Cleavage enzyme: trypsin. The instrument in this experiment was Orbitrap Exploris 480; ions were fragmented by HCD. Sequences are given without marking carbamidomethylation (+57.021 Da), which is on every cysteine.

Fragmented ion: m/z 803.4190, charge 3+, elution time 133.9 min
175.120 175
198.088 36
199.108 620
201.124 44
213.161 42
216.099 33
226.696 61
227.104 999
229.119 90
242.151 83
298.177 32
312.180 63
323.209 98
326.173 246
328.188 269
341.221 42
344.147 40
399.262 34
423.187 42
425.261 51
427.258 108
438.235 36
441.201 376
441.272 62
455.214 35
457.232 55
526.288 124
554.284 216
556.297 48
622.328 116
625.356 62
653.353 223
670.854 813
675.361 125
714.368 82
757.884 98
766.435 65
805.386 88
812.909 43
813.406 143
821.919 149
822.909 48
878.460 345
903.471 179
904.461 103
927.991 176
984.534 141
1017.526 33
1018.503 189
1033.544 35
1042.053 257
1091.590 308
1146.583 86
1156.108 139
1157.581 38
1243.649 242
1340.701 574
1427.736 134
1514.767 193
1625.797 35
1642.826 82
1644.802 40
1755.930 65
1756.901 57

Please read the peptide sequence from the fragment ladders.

Precursor m/z 803.4190, charge 3+, neutral mass 2407.235 Da.

y series from the C-terminal end, starting value H2O + H+ (19.018):
y1 175.120: +156.102 = R
y2 312.180: +137.060 = H
y3 425.261: +113.081 = L/I
y5 675.361: +250.100 = tentatively S + Y, order unknown
y7 903.471: +228.110 = tentatively D + L/I, or E + V, or M + P, order unknown
y8 1018.503: +115.032 = D
y9 1146.583: +128.080 = K
y10 1243.649: +97.066 = P
y11 1340.701: +97.052 = P
y12 1427.736: +87.035 = S
y13 1514.767: +87.031 = S
y14 1642.826: +128.059 = Q
y15 1755.930: +113.104 = L/I
From the final y ion to the full peptide (MH+): 652.31 = an unresolved gap

Starting from a proton (1.007), the b series reads from the N-terminus:
b2 227.104: +226.097 = tentatively E + P, order unknown
b3 326.173: +99.069 = V
b4 441.201: +115.028 = D
b5 554.284: +113.083 = L/I
b6 653.353: +99.069 = V
b7 766.435: +113.082 = L/I

What the steps support is [gap 226.097]VDLVLQSSPPKD[gap 228.110][gap 250.100]LHR; they leave the rest open. I and L are not distinguished.

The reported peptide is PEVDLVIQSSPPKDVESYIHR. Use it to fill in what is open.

PE accounts for the 226.097 gap (calc. 226.095).
VE accounts for the 228.110 gap (calc. 228.111).
SY accounts for the 250.100 gap (calc. 250.095).
Peptide mass: 2407.238 Da (calculated).

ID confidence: 99%
Fragment assignments:
175.120,y1
198.088,internal QS-18
199.108,a2
201.124,internal EV-28
213.161,internal LV
216.099,internal QS
227.104,b2
229.119,internal EV
242.151,internal IQ
298.177,a3
312.180,y2
323.209,internal PPK
326.173,b3
328.188,internal VDL
341.221,internal VIQ
344.147,internal EVD
423.187,b4-18
425.261,y3
427.258,internal VDLV
438.235,internal PPKD
441.201,b4
441.272,internal DLVI
457.232,internal EVDL
526.288,a5
554.284,b5
622.328,y10^2+
625.356,a6
653.353,b6
670.854,y11^2+
675.361,y5
714.368,y12^2+
757.884,y13^2+
766.435,b7
812.909,y14-18^2+
813.406,y14-17^2+
821.919,y14^2+
878.460,y15^2+
903.471,y7
927.991,y16^2+
984.534,y17^2+
1018.503,y8
1033.544,y18-17^2+
1042.053,y18^2+
1091.590,y19^2+
1146.583,y9
1156.108,y20^2+
1243.649,y10
1340.701,y11
1427.736,y12
1514.767,y13
1625.797,y14-17
1642.826,y14
1755.930,y15